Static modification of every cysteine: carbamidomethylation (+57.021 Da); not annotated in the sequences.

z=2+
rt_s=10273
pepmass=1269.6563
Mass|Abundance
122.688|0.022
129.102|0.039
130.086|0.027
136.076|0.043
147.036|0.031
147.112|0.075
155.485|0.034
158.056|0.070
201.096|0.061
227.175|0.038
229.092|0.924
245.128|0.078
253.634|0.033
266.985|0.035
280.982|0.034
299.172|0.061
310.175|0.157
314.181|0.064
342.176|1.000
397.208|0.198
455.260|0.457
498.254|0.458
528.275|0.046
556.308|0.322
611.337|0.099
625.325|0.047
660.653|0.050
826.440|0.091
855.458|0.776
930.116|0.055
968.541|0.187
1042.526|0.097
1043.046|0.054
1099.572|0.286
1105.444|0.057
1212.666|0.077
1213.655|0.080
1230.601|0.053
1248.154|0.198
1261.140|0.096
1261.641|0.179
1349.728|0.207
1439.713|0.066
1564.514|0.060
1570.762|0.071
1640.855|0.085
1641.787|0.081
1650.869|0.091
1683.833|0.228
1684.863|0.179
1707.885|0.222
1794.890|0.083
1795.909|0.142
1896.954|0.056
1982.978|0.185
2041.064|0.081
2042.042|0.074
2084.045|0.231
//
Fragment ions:
ion	m/z
y1	147.112
y2	310.175
y3	397.208
y4	498.254
y5	611.337
y7	855.458
y8	968.541
y9	1099.572
y10	1212.666
y11	1349.728
y14	1650.869
y15	1707.885
y19	2084.045
b2	158.056
b3	229.092
b4	342.176
b5	455.260
b6	556.308
b15	1439.713
b16	1570.762
b17	1683.833
b20	2041.064
y1-H2O	129.102
y1-NH3	130.086
b7-H2O	625.325
a3	201.096
a4	314.181
precursor-NH3(2+)	1261.140
int(LL)	227.175
int(PF)	245.128
Y immonium	136.076
precursor-NH3(2+) 13C	1261.641
Interpretation: (carb)-GGALLTSTSGPGFHLMLPFITSYK
ID confidence: firm
Runners-up: none found
Error: -0.3 ppm
Share of listed intensity explained: 78%
Bond coverage: 17 of 23
From protein: Erlin-2 (ERLIN2, O94905)
Organism: Homo sapiens
Stretches of unproven order: G1-G2, S7-S9, P11-F13, P18-F19

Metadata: Origin (species): Homo sapiens. Recorded for this sample: run type: fraction series; strain: HEK293; material: cells; dose: 1 mg peptide; fraction: 06. The digestion used trypsin. The technique used to fragment the peptides was HCD.